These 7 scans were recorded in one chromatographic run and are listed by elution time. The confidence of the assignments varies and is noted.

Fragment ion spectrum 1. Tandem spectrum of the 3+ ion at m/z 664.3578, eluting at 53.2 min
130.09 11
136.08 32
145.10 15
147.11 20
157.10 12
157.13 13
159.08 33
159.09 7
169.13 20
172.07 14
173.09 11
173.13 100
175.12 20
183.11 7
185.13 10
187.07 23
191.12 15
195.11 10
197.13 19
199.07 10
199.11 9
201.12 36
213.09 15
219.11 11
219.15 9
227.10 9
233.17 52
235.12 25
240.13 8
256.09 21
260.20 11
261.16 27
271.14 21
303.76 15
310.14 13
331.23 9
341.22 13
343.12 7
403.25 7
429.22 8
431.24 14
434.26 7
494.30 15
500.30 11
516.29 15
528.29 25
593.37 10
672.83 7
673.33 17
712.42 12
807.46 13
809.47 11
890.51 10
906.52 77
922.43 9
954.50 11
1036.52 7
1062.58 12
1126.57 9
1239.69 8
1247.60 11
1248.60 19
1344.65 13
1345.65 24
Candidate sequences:
1. DASSPVPPPHVPPPVPPFR via the M+1 peak	90%
Cleavages seen: 7 of 18
Organism: Equus caballus
Ion assignments: {"a2": 159.08, "y1": 175.12, "b2": 187.07, "b3-H2O": 256.09, "b4-H2O": 343.12, "internal PPPH": 429.22, "internal PPHV": 431.24, "y4": 516.29, "internal PPPHV": 528.29, "y6": 712.42, "y7": 809.47, "y8": 906.52, "y11": 1239.69}

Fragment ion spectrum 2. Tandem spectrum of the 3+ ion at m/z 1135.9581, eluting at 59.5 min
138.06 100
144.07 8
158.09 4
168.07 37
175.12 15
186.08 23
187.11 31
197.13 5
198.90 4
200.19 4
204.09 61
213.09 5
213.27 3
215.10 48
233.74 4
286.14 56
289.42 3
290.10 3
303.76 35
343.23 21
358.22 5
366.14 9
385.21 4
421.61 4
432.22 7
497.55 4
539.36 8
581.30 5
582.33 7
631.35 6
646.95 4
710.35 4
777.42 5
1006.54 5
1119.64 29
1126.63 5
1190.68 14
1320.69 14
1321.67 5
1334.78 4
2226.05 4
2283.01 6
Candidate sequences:
1. DVAVPPGPEVTLTNNVTPAKDVAPPSEVAPVPVK via the M+1 peak	55%
Ion assignments: {"a2": 187.11, "b2": 215.10, "b3": 286.14, "y3": 343.23, "b4": 385.21, "y5": 539.36, "internal PGPEVT": 581.30, "internal PAKDVA": 582.33, "y11": 1119.64, "y12": 1190.68}

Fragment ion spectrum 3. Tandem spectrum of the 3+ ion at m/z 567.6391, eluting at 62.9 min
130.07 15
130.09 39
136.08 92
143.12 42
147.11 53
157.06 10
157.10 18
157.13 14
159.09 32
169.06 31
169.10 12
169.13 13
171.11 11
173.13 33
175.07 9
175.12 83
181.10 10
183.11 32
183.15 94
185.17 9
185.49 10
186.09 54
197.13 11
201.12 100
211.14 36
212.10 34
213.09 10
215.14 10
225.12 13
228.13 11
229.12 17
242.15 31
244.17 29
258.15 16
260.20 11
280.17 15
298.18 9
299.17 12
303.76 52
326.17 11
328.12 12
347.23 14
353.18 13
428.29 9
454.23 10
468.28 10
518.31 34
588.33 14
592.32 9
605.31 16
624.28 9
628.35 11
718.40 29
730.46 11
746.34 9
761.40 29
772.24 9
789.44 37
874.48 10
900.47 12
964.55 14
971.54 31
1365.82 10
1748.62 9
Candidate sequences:
1. GQLQEQVQALEESLK via the M+1 peak	98%
Cleavages seen: 8 of 14
Organism: Equus caballus
Ion assignments: {"y1-NH3": 130.09, "y1": 147.11, "b2-NH3": 169.06, "b2": 186.09, "y2": 260.20, "b3": 299.17, "y3": 347.23, "y5": 605.31, "y6": 718.40, "y7": 789.44, "y8-NH3": 900.47}

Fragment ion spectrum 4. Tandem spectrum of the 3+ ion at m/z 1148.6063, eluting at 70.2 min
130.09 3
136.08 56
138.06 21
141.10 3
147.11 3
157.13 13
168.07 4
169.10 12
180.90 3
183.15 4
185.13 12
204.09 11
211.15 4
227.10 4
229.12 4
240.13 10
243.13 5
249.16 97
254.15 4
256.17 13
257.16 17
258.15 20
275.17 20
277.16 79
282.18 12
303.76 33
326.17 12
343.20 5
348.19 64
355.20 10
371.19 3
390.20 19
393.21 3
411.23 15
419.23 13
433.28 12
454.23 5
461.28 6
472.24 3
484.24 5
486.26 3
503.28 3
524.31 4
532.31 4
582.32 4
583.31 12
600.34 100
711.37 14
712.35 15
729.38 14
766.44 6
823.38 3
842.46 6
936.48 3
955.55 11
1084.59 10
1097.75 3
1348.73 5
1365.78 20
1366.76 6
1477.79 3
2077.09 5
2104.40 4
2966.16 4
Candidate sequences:
1. YIAIASTTVETSEPEKEVEPALELLEPIDQK via the M+1 peak	99%
Cleavages seen: 14 of 30
Organism: Equus caballus
Ion assignments: {"y1-NH3": 130.09, "immonium Y": 136.08, "internal PA-CO": 141.10, "y1": 147.11, "internal IA-CO": 157.13, "internal PA": 169.10, "internal PI-CO": 183.15, "internal IA": 185.13, "internal PI": 211.15, "internal EP": 227.10, "internal VE": 229.12, "internal LE": 243.13, "a2": 249.16, "internal AIA": 256.17, "y2-H2O": 257.16, "y2-NH3": 258.15, "y2": 275.17, "b2": 277.16, "internal PAL": 282.18, "internal VEP": 326.17, "internal AIAS": 343.20, "b3": 348.19, "internal PEK": 355.20, "y3": 390.20, "internal EPAL": 411.23, "a4": 433.28, "internal PIDQ": 454.23, "b4": 461.28, "internal EPEK": 484.24, "y4-NH3": 486.26, "y4": 503.28, "internal PALEL": 524.31, "b5": 532.31, "y5-H2O": 582.32, "y5-NH3": 583.31, "y5": 600.34, "y6-H2O": 711.37, "y6-NH3": 712.35, "y6": 729.38, "y7": 842.46, "y8": 955.55, "y9": 1084.59, "y12-NH3": 1348.73, "y12": 1365.78, "y13-NH3": 1477.79}

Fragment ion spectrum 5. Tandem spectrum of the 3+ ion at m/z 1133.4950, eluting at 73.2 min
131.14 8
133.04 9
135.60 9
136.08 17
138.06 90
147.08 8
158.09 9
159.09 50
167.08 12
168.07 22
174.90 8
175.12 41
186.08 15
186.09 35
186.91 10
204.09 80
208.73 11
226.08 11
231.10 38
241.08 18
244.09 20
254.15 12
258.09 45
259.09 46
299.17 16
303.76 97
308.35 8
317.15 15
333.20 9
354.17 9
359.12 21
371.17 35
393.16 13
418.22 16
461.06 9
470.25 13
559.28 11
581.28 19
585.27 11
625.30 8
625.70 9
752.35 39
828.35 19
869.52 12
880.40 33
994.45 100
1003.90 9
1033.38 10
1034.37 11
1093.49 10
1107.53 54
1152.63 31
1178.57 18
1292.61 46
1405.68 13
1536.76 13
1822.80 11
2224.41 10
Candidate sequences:
1. GQWEC(cam)DQEPC(cam)LVDQDMINAINQGNYGWR via the M+2 peak	90%
Cleavages seen: 13 of 27
Organism: Equus caballus
Ion assignments: {"immonium C(cam)": 133.04, "immonium Y": 136.08, "a2": 158.09, "immonium W": 159.09, "y1": 175.12, "b2": 186.09, "internal INA": 299.17, "internal DQD": 359.12, "internal PC(cam)L": 371.17, "y3": 418.22, "internal PC(cam)LV": 470.25, "y4": 581.28, "internal PC(cam)LVD": 585.27, "y6": 752.35, "y7": 880.40, "y8": 994.45, "b8": 1033.38, "y9": 1107.53, "y10": 1178.57, "y11": 1292.61, "y12": 1405.68, "y13": 1536.76}

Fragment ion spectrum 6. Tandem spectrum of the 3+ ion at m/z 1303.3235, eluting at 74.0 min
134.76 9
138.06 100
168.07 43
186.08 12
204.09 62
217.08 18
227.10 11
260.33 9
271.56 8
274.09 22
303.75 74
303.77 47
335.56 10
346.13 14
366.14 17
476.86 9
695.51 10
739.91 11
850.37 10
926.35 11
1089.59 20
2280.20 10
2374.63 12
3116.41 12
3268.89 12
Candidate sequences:
1. SEEMQTVQQEQLLQETQALQQSFLSEKDTLLQR via the M+1 peak	55%
Ion assignments: {"b2": 217.08, "b3": 346.13, "y9": 1089.59}

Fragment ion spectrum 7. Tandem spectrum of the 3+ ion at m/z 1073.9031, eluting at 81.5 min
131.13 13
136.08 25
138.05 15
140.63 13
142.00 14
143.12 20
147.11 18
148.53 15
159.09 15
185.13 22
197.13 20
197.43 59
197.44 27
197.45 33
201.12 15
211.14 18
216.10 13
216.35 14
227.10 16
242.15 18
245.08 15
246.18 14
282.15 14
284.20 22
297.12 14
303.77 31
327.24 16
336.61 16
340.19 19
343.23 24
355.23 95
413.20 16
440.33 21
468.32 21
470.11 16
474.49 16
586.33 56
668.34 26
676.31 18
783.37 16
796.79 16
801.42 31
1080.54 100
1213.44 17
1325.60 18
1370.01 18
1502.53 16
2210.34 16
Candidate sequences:
1. LALGIPLPELSNSVTGGTAAFEPSLDYC(cam)VVK via the M+1 peak	85%
Cleavages seen: 8 of 30
Organism: Equus caballus
Ion assignments: {"immonium Y": 136.08, "y1": 147.11, "b2": 185.13, "internal TGG": 216.10, "internal ALG": 242.15, "y2": 246.18, "internal LGI": 284.20, "y3-H2O": 327.24, "internal LPE": 340.19, "b4": 355.23, "internal PSLD": 413.20, "a5": 440.33, "b5": 468.32, "y5": 668.34, "y6": 783.37, "y9": 1080.54}

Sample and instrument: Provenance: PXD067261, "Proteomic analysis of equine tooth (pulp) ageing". Organism of origin: Equus caballus. Sample conditions: material: dental pulp of cheek tooth; extract: guanidine hydrochloride extract. The peptides result from digestion with trypsin. Recorded on Q Exactive HF.